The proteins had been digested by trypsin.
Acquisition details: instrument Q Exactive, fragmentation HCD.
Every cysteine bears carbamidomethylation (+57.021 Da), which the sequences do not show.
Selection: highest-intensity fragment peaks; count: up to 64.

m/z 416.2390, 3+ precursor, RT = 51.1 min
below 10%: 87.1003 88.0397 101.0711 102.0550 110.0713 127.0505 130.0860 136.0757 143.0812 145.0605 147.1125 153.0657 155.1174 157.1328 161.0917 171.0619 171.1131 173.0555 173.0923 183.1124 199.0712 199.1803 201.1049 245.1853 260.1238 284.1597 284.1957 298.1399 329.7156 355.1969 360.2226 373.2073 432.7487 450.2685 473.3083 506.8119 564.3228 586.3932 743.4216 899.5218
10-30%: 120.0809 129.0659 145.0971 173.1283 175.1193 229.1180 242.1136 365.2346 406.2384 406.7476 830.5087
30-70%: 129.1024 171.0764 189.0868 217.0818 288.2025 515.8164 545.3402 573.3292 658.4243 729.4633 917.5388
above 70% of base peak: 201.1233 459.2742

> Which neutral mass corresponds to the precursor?
Neutral mass: 1245.695 Da; formula: (m/z − 1.00728) × 3.

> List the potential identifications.
TDISTALKEIR
Confidence in the match: 0.99
Close rivals: -

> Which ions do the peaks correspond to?
imm(D) = 88.0397, imm(E) = 102.0550, internal TA-CO = 145.0971, internal TA = 173.0923, internal IS-CO = 173.1283, y1 = 175.1193, internal IS-H2O = 183.1124, a2 = 189.0868, b2-H2O = 199.0712, internal IS = 201.1233, b2 = 217.0818, internal DI = 229.1180, internal STA-H2O = 242.1136, internal STA = 260.1238, y2 = 288.2025, y5²⁺ = 329.7156, y6²⁺ = 365.2346, internal ISTA = 373.2073, y8-H2O²⁺ = 450.2685, y8²⁺ = 459.2742, y9-H2O²⁺ = 506.8119, y9²⁺ = 515.8164, y4 = 545.3402, y10-H2O²⁺ = 564.3228, y10²⁺ = 573.3292, y5 = 658.4243, y6 = 729.4633, y7 = 830.5087, y8-H2O = 899.5218, y8 = 917.5388